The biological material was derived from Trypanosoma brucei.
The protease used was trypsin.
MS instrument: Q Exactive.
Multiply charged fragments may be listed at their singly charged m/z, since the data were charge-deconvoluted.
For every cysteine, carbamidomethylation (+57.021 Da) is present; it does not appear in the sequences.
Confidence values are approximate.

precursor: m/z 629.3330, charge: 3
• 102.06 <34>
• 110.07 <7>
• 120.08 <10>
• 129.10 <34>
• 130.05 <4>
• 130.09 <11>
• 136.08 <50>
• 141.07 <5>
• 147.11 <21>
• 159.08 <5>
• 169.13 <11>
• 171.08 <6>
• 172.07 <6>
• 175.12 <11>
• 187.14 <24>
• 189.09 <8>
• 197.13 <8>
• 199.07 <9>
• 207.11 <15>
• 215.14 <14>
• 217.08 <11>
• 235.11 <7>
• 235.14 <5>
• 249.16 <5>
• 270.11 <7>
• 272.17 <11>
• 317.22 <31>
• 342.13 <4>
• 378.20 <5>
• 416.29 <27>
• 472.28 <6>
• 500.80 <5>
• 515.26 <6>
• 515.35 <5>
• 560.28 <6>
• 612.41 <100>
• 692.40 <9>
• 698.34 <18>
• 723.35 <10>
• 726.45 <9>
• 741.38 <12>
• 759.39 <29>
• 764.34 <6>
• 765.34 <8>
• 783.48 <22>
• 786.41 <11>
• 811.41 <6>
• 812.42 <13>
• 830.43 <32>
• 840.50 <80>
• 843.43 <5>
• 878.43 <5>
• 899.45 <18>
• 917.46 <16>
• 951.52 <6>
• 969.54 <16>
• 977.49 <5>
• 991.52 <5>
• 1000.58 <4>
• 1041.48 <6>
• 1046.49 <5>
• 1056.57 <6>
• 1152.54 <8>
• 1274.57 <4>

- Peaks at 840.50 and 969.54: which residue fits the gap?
  The gap amounts to 129.04; the matching residue is glutamate (E) at residue mass 129.04.

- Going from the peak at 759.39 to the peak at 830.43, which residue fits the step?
  The spacing of 71.04 matches alanine (A), whose residue mass is 71.04.

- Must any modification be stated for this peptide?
  The answer is no.

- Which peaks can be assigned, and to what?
  147.11: y1 +K; 317.22: y3 +GL; 416.29: y4 +V; 515.35: y5 +V; 612.41: y6 +P; 726.45: y7 +N; 783.48: y8 +G; 840.50: y9 +G; 969.54: y10 +E; 1056.57: y11 +S; 515.26: y16³⁺; 472.28: b4; 759.39: b7 +GTE; 830.43: b8 +A; 917.46: b9 +S; 1046.49: b10 +E; 129.10: y1-H2O; 130.09: y1-NH3; 741.38: b7-H2O; 812.42: b8-H2O; 899.45: b9-H2O; 141.07: GT-H2O internal; 159.08: GT internal; 169.13: PV-CO internal; 172.07: GN internal; 187.14: TL-CO internal; 189.09: SE-CO internal; 197.13: PV internal; 199.07: SE-H2O internal; 215.14: TL internal; 217.08: SE internal; 102.06: imm(E)

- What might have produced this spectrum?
  KTLEGTEASEGGNPVVGLK (near certain, 99%)